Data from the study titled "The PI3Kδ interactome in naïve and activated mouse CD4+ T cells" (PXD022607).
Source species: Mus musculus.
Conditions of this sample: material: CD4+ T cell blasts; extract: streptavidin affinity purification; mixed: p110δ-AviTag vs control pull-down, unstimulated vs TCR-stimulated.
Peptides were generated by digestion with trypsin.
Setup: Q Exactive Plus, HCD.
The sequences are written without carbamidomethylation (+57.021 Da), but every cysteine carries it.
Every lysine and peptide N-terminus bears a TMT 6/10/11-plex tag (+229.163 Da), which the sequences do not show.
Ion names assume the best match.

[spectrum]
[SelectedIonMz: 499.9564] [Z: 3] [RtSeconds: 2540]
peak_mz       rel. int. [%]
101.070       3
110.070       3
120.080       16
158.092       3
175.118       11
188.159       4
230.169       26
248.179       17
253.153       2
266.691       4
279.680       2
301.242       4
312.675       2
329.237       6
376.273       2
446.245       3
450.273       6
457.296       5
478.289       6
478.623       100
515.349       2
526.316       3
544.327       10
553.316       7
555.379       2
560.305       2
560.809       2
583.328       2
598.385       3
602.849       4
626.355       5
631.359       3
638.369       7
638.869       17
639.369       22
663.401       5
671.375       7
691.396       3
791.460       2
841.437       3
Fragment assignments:
* 101.070 = immonium Q
* 120.080 = immonium F
* 158.092 = y1-NH3
* 175.118 = y1
* 230.169 = whole tag
* 266.691 = y2++
* 301.242 = a1
* 329.237 = b1
* 457.296 = b2
* 478.623 = parent-CH4SO+++
* 515.349 = y2-NH3
* 526.316 = b3-H2O
* 544.327 = b3
* 663.401 = a4
* 691.396 = b4
Putative IDs:
1. VQSFQM(+15.99)KR (confidence 0.99)
Modifications: oxidation on M6; Chemical formula: C60[13C]8H114N16[15N]2O17S; Intensity explained: 60%; Cleavages seen: 6 of 7; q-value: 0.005; Protein's organism: Mus musculus; Order not shown by the fragments: Q5-M6